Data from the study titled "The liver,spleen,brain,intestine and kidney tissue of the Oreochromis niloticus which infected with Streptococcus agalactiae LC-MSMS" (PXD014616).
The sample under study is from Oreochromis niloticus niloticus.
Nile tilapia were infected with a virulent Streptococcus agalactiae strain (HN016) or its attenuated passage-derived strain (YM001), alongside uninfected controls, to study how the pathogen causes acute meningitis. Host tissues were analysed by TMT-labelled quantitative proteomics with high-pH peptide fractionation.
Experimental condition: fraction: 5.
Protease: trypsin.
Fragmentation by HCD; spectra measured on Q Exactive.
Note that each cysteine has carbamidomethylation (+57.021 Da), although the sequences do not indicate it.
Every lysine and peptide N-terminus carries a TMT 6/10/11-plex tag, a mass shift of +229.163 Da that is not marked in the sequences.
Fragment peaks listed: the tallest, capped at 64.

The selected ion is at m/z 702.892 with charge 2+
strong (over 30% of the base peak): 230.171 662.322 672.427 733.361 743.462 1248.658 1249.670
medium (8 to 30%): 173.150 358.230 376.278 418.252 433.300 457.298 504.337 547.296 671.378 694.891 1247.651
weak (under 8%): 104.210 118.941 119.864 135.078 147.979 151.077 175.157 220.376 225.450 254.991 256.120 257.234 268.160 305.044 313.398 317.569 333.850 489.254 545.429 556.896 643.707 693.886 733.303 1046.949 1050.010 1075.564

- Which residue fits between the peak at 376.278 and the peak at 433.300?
  Observed 57.022, residue mass 57.021, matched to glycine (G).

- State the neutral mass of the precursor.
  Taking the proton mass 1.00728 off the m/z and then multiplying by 2 gives 1403.769 Da.

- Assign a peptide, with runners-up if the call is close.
  TSEDAPAAGK
Match confidence: 99%

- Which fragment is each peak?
  230.171  tag ion
376.278  y1
418.252  b2
433.300  y2
504.337  y3
547.296  b3
662.322  b4
672.427  y5
693.886  p-H2O^2
733.361  b5
743.462  y6